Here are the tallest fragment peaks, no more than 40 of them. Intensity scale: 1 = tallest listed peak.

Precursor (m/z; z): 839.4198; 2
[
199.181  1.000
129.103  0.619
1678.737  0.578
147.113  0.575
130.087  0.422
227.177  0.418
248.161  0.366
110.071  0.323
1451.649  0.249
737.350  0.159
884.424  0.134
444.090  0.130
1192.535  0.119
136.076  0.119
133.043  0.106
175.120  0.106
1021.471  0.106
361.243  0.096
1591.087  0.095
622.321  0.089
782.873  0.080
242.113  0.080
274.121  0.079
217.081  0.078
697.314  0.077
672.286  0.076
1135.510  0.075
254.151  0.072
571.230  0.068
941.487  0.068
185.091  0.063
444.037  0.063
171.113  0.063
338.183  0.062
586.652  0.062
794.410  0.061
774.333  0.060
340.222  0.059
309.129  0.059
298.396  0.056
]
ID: ILGTTGNHFDTC[Carbamidomethyl]LTK
P(correct): 99%
Elemental formula: C72H116N20O24S
Theoretical neutral mass: 1676.8192 Da
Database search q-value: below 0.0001
Source protein: Uncharacterized protein (HMPREF9195_01999, A0AA87TE66)
Observed mass: 1676.825 Da
Ions assigned:
a2	199.181
y1-H2O	129.103
y1	147.113
y1-NH3	130.087
b2	227.177
y2	248.161
H immonium	110.071
y13	1451.649
y6	737.350
y7	884.424
y10	1192.535
C(cam) immonium	133.043
y8	1021.471
y3	361.243
y5	622.321
y14^2	782.873
internal C[Carbamidomethyl]L	274.121
internal DT	217.081
y9	1135.510
b9	941.487
internal LG	171.113
b8	794.410
internal GNH	309.129

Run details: Sample details: material: cell pellet. Proteolysis was carried out with trypsin. Measured on Q Exactive.